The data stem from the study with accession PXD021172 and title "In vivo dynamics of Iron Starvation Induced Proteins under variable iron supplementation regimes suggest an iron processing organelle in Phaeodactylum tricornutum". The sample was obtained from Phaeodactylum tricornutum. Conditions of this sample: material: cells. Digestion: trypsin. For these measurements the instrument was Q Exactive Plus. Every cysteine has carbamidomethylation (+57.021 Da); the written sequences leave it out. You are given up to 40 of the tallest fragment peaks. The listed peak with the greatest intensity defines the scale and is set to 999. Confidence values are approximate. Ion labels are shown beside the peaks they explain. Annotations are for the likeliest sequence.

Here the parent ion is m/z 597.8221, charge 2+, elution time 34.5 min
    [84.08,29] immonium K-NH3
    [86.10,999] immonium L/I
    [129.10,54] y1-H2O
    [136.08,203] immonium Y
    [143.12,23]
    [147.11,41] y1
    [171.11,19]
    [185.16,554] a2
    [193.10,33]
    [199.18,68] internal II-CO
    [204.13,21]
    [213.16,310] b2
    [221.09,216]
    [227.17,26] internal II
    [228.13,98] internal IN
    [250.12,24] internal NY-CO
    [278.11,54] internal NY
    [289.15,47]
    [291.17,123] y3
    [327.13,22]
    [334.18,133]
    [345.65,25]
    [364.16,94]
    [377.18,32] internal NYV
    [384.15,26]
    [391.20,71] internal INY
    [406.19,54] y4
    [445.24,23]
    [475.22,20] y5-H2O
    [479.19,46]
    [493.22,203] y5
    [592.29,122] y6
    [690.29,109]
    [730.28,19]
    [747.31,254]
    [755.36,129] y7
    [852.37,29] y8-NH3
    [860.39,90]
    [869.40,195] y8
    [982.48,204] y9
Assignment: VIINYVSDGSK
Posterior probability: 0.99
Other possibilities: none in contention
Chemical formula: C53H87N13O18; Precursor mass error: +0.4 ppm; Intensity explained: 75%; Backbone bonds with an ion: 8 of 10; Source protein: 3-oxoacyl-[acyl-carrier-protein] reductase (PTTT1_LOCUS8594, A0A8J9X0Q6); Neutral mass: 1193.630 Da; Order taken from the database: V1-I2, G9-S10
Apparently also in the isolation window: YGLLGPNDCGK (2+), giving y2 204.13, b2 221.09, b3 334.18, y3 364.16, y4 479.19, y6 690.29, y7 747.31, y8 860.39